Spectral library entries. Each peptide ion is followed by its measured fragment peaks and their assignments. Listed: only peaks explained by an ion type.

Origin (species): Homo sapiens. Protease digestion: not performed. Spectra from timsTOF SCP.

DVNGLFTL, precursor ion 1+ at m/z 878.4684
285.158 17 int NGL
318.183 3 int GLF
329.145 5 b3
362.213 8 y3-H2O
368.158 6 b4-H2O
380.222 10 y3
386.169 100 b4
432.226 9 int NGLF
471.256 64 a5
475.294 5 y4-H2O
481.249 4 b5-H2O
482.226 15 b5-NH3
499.252 58 b5
532.315 5 y5-H2O
550.322 4 y5
618.328 15 a6
628.317 6 b6-H2O
629.293 30 b6-NH3
646.323 31 b6
664.365 4 y6
719.367 4 a7
729.360 21 b7-H2O
747.366 19 b7
860.450 21 precursor-H2O
Probability correct: 99%

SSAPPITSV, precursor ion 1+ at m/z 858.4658
308.201 3 int PPI
343.164 3 b4
379.233 1 int APPI
409.244 3 int PPIT
516.303 5 y5
525.302 3 a6
535.282 2 b6-H2O
553.300 20 b6
595.350 4 y6-H2O
613.356 100 y6
636.337 7 b7-H2O
654.346 43 b7
684.395 13 y7
723.369 5 b8-H2O
741.378 11 b8
840.445 5 precursor-H2O
Probability correct: 99%

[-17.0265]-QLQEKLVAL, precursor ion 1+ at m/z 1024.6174
258.110 7 int QE
353.184 24 b3
368.195 6 int QEK-H2O
371.227 1 int EKL
386.204 4 int QEK
412.293 4 int KLVA
454.231 2 a4
464.213 1 b4-H2O
470.298 3 int EKLV
482.226 24 b4
526.375 1 y5-NH3
543.391 3 y5
592.315 3 b5-H2O
593.294 5 b5-NH3
610.319 20 b5
695.407 17 a6
705.394 22 b6-H2O
723.404 100 b6
794.473 20 a7
804.460 3 b7-H2O
822.471 57 b7
865.519 3 a8
875.496 1 b8-H2O
893.516 6 b8
Probability correct: 99%

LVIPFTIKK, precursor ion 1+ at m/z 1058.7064
275.212 7 y2
326.248 4 b3
328.169 22 int PFT-H2O
343.237 3 int TIK
346.179 36 int PFT
388.293 14 y3
459.261 18 int IPFT
489.340 20 y4
587.360 14 int PFTIK
588.354 2 int PFTIK+i
636.431 4 y5
653.412 12 b6-H2O
671.406 5 b6
733.461 100 y6
784.500 5 b7
828.554 5 y7-H2O
846.553 2 y7
Probability correct: 99%

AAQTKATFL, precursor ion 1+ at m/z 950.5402
230.151 16 int TK
271.140 7 b3
344.195 9 a4
372.188 41 b4
402.234 14 int TKAT
429.248 9 int AQTK
448.257 11 int KATF
500.286 26 b5
543.320 8 a6
553.306 46 b6-H2O
561.339 9 y5-H2O
571.317 100 b6
579.351 48 y5
654.358 51 b7-H2O
672.368 72 b7
680.399 12 y6
791.444 29 a8
801.423 12 b8-H2O
808.451 10 y7
819.437 17 b8
862.469 7 y8-NH3
932.524 20 precursor-H2O
Probability correct: 99%

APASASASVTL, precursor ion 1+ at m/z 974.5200
256.132 6 int PAS
485.240 31 b6
538.266 21 b7-H2O
556.276 33 b7
625.294 65 b8-H2O
643.312 59 b8
714.379 6 a9
724.363 100 b9-H2O
735.388 11 y8
736.403 5 y8+i
742.373 46 b9
825.419 23 b10-H2O
843.435 7 b10
956.518 21 precursor-H2O
Probability correct: 99%